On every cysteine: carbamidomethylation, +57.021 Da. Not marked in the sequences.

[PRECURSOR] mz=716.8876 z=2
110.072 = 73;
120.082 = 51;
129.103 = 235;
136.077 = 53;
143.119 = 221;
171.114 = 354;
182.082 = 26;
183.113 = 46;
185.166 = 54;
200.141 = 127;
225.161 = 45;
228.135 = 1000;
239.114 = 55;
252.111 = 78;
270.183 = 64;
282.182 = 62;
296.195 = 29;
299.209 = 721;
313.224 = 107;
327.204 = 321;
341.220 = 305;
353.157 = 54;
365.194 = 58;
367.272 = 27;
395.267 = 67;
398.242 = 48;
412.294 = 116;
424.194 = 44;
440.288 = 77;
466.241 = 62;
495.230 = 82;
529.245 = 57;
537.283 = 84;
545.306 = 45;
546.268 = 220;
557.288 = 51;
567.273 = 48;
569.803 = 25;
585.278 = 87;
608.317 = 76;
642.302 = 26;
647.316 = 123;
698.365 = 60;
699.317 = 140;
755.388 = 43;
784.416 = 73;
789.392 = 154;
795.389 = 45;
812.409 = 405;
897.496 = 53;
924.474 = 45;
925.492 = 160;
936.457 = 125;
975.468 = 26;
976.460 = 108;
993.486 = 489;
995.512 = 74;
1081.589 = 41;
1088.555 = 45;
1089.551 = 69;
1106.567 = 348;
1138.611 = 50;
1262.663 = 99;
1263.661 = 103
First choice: VAGVLGFAATHNLY
Confidence: 0.99
Competing matches: nothing close
Modified residues: none; Elemental formula: C67H101N17O18; Bonds covered: 10 of 13; Source protein: N-terminal kinase-like protein (SCYL1, Q96KG9); Residues: 485-498; Protein's organism: Homo sapiens
Identified fragments: 110.07 (imm. H), 120.08 (imm. F), 136.08 (imm. Y), 143.12 (a2), 171.11 (b2), 182.08 (y1), 200.14 (a3), 228.14 (b3), 239.11 (internal TH), 252.11 (internal HN), 270.18 (internal GVL), 299.21 (a4), 327.20 (b4), 341.22 (internal AGVL), 353.16 (internal THN), 365.19 (internal HNL), 412.29 (a5), 424.19 (internal ATHN), 440.29 (b5), 466.24 (internal THNL), 529.25 (y4-NH3), 546.27 (y4), 569.80 (b12++), 647.32 (y5), 789.39 (y7), 936.46 (y8), 975.47 (y9-H2O), 976.46 (y9-NH3), 993.49 (y9), 1088.56 (y10-H2O), 1089.55 (y10-NH3), 1106.57 (y10), 1138.61 (b12), 1262.66 (y12), 1263.66 (y12 isotope)

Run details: Organism: Homo sapiens. The technique used to fragment the peptides was HCD.